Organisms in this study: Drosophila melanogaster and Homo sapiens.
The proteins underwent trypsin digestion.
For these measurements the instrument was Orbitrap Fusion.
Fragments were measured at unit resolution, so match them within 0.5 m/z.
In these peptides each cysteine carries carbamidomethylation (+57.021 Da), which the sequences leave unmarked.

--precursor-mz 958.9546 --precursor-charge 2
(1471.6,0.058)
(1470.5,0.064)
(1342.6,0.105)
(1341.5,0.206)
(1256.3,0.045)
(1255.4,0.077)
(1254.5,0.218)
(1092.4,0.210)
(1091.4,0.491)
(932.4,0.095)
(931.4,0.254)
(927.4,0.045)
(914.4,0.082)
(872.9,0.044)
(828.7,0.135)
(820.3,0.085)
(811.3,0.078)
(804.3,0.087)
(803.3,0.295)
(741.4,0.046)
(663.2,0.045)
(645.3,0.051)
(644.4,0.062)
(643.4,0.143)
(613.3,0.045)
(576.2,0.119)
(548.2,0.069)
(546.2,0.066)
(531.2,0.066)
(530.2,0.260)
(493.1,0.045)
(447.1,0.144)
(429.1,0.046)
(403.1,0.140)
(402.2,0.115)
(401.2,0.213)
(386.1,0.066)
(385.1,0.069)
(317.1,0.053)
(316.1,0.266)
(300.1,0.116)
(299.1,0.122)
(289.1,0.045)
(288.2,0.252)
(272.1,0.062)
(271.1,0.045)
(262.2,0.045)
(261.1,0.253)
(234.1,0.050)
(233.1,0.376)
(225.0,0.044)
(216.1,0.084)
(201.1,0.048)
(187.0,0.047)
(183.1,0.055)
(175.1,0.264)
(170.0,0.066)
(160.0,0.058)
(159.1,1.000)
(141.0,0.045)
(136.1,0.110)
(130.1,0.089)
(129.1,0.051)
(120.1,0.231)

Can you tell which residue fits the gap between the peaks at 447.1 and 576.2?
Between the peaks lies a gap of 129.1, matching glutamate (E), for which the residue mass is 129.0.

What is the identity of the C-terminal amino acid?
R (arginine).

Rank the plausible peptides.
FLWESYCQCLELLR, very strong

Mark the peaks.
* 136.1 = imm(Y)
* 159.1 = imm(W)
* 175.1 = y1
* 233.1 = a2
* 261.1 = b2
* 271.1 = y2-NH3
* 288.2 = y2
* 401.2 = y3
* 429.1 = b3-H2O
* 447.1 = b3
* 530.2 = y4
* 531.2 = y4 13C
* 546.2 = y8(2+)
* 548.2 = a4
* 576.2 = b4
* 643.4 = y5
* 644.4 = y5 13C
* 663.2 = b5
* 803.3 = y6
* 804.3 = y6 13C
* 828.7 = y12(2+)
* 914.4 = y7-NH3
* 931.4 = y7
* 932.4 = y7 13C
* 1091.4 = y8
* 1092.4 = y8 13C
* 1254.5 = y9
* 1255.4 = y9 13C
* 1341.5 = y10
* 1342.6 = y10 13C
* 1470.5 = y11
* 1471.6 = y11 13C

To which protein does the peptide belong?
Eukaryotic translation initiation factor 3 subunit A (eIF3a, Q9VN25, Drosophila melanogaster), residues 156 to 169.

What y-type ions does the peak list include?
y1, y2, y3, y4, y5, y6, y7, y8, y9, y10, y11 and y12.

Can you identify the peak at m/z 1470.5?
The ion y11 accounts for m/z 1470.5: the last 11 residues (ESYCQCLELLR), charge 1+.

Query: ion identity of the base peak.
The m/z 159.1 peak is imm(W), meaning the immonium ion of tryptophan.